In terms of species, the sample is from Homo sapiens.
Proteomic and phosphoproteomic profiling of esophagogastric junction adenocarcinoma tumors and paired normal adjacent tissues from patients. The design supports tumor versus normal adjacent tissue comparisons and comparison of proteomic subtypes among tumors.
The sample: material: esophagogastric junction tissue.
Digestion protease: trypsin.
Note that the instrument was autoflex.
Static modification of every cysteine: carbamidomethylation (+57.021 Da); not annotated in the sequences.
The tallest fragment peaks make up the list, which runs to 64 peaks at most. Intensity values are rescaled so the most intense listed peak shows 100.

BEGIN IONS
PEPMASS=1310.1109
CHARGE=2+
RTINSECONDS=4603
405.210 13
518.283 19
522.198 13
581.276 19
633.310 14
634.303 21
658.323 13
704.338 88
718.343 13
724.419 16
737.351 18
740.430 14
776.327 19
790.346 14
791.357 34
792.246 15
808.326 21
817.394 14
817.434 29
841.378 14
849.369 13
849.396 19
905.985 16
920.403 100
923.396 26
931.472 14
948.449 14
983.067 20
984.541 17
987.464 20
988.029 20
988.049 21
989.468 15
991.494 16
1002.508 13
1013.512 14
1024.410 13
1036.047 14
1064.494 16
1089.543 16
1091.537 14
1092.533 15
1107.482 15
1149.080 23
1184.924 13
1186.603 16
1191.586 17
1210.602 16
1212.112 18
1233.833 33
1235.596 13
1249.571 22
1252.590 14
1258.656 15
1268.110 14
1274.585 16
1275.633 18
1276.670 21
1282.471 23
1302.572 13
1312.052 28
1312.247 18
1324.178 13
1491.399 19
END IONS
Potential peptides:
* AESDFEQLPDDVAISANIADIEEK: 90%
Calculated monoisotopic mass: 2618.2235 Da | Precursor error: -6.2 ppm | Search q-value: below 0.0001 | Protein's organism: Homo sapiens | Precursor neutral mass: 2618.207 Da | Order not shown by the fragments: E2-L8, P9-I14, I21-K24
Explained peaks: y4+ at 518.28 | y5+ at 633.31 | y6+ at 704.34 | y7+ at 817.43 | b8+ at 920.40 | y8+ at 931.47 | y9+ at 1002.51 | y10+ at 1089.54 | y23++ at 1274.59